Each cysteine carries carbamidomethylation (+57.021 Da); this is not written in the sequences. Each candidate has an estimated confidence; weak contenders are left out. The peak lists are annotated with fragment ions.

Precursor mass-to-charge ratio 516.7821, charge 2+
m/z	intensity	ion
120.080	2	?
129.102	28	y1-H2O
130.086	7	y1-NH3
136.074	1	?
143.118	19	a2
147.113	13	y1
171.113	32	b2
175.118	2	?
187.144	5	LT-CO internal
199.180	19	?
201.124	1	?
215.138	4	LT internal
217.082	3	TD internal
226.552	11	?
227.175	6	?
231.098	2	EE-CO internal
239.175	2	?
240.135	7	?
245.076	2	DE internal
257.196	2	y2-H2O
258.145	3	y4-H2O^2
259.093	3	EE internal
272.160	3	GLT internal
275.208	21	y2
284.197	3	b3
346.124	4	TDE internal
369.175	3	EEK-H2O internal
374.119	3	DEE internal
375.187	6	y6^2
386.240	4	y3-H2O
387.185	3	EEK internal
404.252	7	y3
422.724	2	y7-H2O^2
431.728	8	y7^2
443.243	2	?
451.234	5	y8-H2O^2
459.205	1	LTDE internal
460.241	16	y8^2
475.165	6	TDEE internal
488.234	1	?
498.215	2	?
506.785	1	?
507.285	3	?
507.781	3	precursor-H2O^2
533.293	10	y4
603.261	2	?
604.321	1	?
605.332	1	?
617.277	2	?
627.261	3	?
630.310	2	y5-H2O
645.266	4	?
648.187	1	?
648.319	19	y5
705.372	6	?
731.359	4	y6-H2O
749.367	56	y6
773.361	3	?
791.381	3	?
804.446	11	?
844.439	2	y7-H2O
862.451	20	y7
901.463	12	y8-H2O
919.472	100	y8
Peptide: IGLTDEEKK - very high
Modifications: none
Elemental formula: C44H77N11O17
Calculated mass: 1031.5499 Da
From protein: GTPase, probable translation factor (Ferpe_1263, H9UCV0)
Measured neutral mass: 1031.550 Da
Residues the ladder does not order: none

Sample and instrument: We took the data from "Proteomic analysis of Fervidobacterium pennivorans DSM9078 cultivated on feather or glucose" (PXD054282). Origin (species): Fervidobacterium pennivorans DSM 9078. Sample conditions: strain: DSM 9078; genome: CP003260. The protease here was trypsin. Tandem mass spectra were obtained on Orbitrap Exploris 480.